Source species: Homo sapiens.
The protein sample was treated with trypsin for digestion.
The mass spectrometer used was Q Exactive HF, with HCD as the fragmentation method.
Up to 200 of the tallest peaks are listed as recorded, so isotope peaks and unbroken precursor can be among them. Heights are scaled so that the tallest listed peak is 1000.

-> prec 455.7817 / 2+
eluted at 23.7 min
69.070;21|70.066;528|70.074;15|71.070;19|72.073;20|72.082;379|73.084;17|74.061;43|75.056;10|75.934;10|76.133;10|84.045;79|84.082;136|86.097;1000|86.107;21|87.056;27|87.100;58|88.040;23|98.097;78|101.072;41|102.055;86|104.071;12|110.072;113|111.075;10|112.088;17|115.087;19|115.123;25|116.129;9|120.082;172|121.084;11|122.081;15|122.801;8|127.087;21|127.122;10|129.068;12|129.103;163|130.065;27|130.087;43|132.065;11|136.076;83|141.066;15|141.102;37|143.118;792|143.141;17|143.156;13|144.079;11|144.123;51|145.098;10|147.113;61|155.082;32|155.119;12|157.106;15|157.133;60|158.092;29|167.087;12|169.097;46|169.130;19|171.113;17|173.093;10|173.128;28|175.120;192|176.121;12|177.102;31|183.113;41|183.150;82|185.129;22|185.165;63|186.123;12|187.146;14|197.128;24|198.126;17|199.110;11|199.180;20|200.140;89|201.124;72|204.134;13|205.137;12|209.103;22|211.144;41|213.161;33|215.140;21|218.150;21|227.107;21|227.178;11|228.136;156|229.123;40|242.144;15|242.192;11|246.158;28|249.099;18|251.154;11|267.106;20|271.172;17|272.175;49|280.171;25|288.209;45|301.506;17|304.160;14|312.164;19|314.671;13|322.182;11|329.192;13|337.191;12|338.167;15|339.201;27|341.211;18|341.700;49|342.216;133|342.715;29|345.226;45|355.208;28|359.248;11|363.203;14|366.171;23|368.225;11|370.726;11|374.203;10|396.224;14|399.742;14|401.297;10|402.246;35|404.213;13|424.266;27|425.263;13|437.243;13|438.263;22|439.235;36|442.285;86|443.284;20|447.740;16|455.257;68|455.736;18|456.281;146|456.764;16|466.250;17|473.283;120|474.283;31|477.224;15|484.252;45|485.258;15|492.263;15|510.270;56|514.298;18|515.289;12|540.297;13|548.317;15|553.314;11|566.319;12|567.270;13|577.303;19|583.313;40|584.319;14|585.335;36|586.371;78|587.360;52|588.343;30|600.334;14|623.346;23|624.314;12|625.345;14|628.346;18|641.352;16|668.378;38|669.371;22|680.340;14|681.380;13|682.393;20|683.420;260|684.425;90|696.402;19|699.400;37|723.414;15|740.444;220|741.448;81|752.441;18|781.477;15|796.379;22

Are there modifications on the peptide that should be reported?
Yes, it is modified: carbamidomethylation on the N-terminus.

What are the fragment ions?
175.120: y(1); 246.158: y(2); 345.226: y(3); 473.283: y(4); 586.371: y(5); 683.420: y(6); 342.216: y(6)²⁺; 740.444: y(7); 370.726: y(7)²⁺; 171.113: b(1); 228.136: b(2); 158.092: y(1)-NH3; 723.414: y(7)-NH3; 548.317: b(5)-H2O; 143.118: a(1); 200.140: a(2); 127.087: internal GP-CO; 155.082: internal GP; 183.150: internal PL-CO; 211.144: internal PL; 396.224: internal GPLQ; 70.066: imm P; 72.082: imm V; 84.045: imm Q-NH3; 86.097: imm L/I; 101.072: imm Q; 112.088: imm R-NH3; 71.070: imm P isotope; 73.084: imm V isotope; 87.100: imm L/I isotope; 176.121: y(1) isotope; 342.715: y(6)²⁺ isotope; 474.283: y(4) isotope; 684.425: y(6) isotope; 741.448: y(7) isotope

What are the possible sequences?
(cam)-LGPLQVAR (prob. 0.85)